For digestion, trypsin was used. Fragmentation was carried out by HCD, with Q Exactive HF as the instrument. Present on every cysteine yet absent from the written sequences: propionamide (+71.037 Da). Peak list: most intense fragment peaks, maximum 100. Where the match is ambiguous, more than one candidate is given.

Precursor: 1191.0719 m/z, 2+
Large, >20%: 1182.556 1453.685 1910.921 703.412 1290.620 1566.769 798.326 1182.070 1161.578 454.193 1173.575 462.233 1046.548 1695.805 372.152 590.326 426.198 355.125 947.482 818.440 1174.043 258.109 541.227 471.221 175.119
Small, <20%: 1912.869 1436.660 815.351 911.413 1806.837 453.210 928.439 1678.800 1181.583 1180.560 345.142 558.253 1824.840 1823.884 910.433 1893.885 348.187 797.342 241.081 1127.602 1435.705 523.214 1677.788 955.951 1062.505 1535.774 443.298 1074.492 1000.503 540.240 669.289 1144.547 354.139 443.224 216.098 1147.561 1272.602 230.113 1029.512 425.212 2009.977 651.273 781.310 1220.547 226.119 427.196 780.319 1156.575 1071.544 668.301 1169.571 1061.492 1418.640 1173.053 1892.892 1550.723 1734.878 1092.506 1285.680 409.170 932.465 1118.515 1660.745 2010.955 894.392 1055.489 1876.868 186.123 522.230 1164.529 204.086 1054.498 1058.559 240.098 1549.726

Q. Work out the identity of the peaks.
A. 348.19 y_3 +NSK; 462.23 y_4 +N; 590.33 y_5 +K; 703.41 y_6 +L; 818.44 y_7 +D; 947.48 y_8 +E; 1046.55 y_9 +V; 1161.58 y_10 +D; 1290.62 y_11 +E; 1453.69 y_12 +Y; 1566.77 y_13 +I; 1695.81 y_14 +E; 1823.88 y_15 +Q; 955.95 y_16++ +S; 2009.98 y_17 +V; 1062.51 y_18++ +N; 258.11 b_2 +QE; 372.15 b_3 +N; 471.22 b_4 +V; 558.25 b_5 +S; 815.35 b_7 +QE; 928.44 b_8 +I; 1220.55 b_10 +YE; 1074.49 b_18++; 1144.55 y_10-NH3; 1272.60 y_11-H2O; 1436.66 y_12-NH3; 1549.73 y_13-NH3; 1677.79 y_14-H2O; 1678.80 y_14-NH3; 1806.84 y_15-NH3; 1892.89 y_16-H2O; 1893.89 y_16-NH3; 1118.52 y_19-NH3++; 240.10 b_2-H2O; 241.08 b_2-NH3; 354.14 b_3-H2O; 355.13 b_3-NH3; 453.21 b_4-H2O; 454.19 b_4-NH3; 540.24 b_5-H2O; 541.23 b_5-NH3; 668.30 b_6-H2O; 669.29 b_6-NH3; 797.34 b_7-H2O; 798.33 b_7-NH3; 910.43 b_8-H2O; 911.41 b_8-NH3; 230.11 a_2; 443.22 a_4; 1182.56 p-NH3++; 216.10 int SQ; 345.14 int SQE; 1550.72 y_13-NH3 iso1

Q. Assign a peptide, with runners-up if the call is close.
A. QENVSQEIYEDVEDLKNNSK [90%]

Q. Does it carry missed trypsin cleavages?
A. n = 1; after K16.

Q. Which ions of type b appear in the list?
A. b2, b3, b4, b5, b7, b8, b10 and b18.

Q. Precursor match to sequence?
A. Referenced to the computed m/z of 1191.0588, the error is +11.0 ppm.

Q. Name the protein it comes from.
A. Cilia- and flagella-associated protein 97 (CFAP97, Q9P2B7), residues 284 to 303.